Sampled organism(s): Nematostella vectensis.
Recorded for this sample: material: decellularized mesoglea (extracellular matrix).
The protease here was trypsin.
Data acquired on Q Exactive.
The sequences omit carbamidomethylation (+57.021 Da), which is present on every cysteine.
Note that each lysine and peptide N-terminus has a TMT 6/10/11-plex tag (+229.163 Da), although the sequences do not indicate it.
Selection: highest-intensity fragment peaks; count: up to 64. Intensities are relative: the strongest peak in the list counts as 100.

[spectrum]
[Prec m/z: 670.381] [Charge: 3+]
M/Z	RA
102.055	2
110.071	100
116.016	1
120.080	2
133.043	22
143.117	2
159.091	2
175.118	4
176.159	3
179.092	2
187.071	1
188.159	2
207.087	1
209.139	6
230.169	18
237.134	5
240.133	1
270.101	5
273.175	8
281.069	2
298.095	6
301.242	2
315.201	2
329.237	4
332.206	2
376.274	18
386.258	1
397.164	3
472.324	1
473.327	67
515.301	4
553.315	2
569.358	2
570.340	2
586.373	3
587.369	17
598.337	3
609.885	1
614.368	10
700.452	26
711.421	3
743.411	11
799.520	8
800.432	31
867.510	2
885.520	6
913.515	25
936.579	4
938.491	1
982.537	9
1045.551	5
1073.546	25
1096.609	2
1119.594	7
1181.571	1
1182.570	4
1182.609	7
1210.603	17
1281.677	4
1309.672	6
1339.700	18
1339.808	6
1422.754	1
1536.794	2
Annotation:
- 110.071: imm H
- 473.327: y2
- 800.432: b6
- 700.452: y4
- 1073.546: b8
- 913.515: b7
- 133.043: imm C(cam)
- 230.169: tag ion
- 376.274: y1
- 587.369: y3
- 1210.603: b9
- 743.411: b5
- 614.368: b4
- 799.520: y5
- 1182.609: a9
- 1309.672: b10
- 209.139: int(HV-CO)
- 298.095: int(CH)
- 885.520: a7
- 270.101: int(CH-CO)
- 237.134: int(HV)
- 1045.551: a8
- 515.301: b3
- 1281.677: a10
- 329.237: b1
- 936.579: y6
- 397.164: int(CHV)
- 586.373: a4
- 301.242: a1
- 570.340: y3-NH3
- 569.358: y3-H2O
- 1536.794: b12
- 102.055: imm E
- 1096.609: y7
- 1422.754: b11
- 187.071: int(EG)
Peptide candidates:
* VEGVEGICHVLNPK, high, 99%
Modified residues: only the fixed ones | Elemental formula: C83[13C]8H151N21[15N]2O25S | Monoisotopic mass: 2008.1181 Da | Matched intensity: 84% | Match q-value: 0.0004 | From protein: Dynein heavy chain, cytoplasmic (NEMVEDRAFT_v1g241316, A7RXA1) | Organism: Nematostella vectensis | Stretches of unproven order: E2-G3